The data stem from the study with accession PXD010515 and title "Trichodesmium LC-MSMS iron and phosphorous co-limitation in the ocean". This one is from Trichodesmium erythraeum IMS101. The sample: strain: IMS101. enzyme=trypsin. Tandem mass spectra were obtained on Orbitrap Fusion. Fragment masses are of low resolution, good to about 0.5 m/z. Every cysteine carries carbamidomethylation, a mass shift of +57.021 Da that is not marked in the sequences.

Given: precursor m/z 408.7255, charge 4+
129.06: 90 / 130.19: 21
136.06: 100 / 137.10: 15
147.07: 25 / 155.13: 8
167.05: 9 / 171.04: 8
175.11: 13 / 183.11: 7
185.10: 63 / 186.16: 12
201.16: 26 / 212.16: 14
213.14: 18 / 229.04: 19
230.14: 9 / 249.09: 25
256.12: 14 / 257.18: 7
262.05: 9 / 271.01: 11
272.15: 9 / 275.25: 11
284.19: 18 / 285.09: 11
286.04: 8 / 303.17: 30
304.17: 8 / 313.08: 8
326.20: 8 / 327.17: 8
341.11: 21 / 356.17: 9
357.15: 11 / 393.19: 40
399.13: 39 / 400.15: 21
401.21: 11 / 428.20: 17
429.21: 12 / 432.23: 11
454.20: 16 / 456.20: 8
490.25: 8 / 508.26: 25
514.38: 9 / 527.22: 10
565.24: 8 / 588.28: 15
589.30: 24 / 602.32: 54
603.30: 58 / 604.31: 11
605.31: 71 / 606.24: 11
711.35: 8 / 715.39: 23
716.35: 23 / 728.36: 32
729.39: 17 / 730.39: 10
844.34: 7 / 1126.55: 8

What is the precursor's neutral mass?
Evaluating 4 × (m/z − 1.00728) gives 1630.873 Da.

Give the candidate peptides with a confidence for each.
YITKPWDPNELKK [near certain, 99%]

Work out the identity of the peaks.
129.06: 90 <y1-H2O> / 130.19: 21 <?>
136.06: 100 <imm Y> / 137.10: 15 <?>
147.07: 25 <y1> / 155.13: 8 <?>
167.05: 9 <?> / 171.04: 8 <?>
175.11: 13 <?> / 183.11: 7 <?>
185.10: 63 <?> / 186.16: 12 <?>
201.16: 26 <?> / 212.16: 14 <?>
213.14: 18 <?> / 229.04: 19 <?>
230.14: 9 <?> / 249.09: 25 <a2>
256.12: 14 <?> / 257.18: 7 <?>
262.05: 9 <?> / 271.01: 11 <?>
272.15: 9 <?> / 275.25: 11 <y2>
284.19: 18 <?> / 285.09: 11 <?>
286.04: 8 <?> / 303.17: 30 <?>
304.17: 8 <?> / 313.08: 8 <?>
326.20: 8 <?> / 327.17: 8 <?>
341.11: 21 <?> / 356.17: 9 <?>
357.15: 11 <?> / 393.19: 40 <?>
399.13: 39 <?> / 400.15: 21 <?>
401.21: 11 <?> / 428.20: 17 <?>
429.21: 12 <?> / 432.23: 11 <?>
454.20: 16 <?> / 456.20: 8 <?>
490.25: 8 <?> / 508.26: 25 <?>
514.38: 9 <?> / 527.22: 10 <?>
565.24: 8 <?> / 588.28: 15 <?>
589.30: 24 <?> / 602.32: 54 <?>
603.30: 58 <b5> / 604.31: 11 <b5 iso1>
605.31: 71 <?> / 606.24: 11 <?>
711.35: 8 <?> / 715.39: 23 <?>
716.35: 23 <?> / 728.36: 32 <y6>
729.39: 17 <y6 iso1> / 730.39: 10 <?>
844.34: 7 <?> / 1126.55: 8 <y9>

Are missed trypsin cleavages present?
1: after K12.

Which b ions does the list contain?
b5.

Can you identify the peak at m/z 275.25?
mz=275.25; ion=y2; description=the last 2 residues (KK), charge 1+

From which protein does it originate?
Putative GAF sensor protein (Tery_3971, Q10XM8), residues 122 to 134.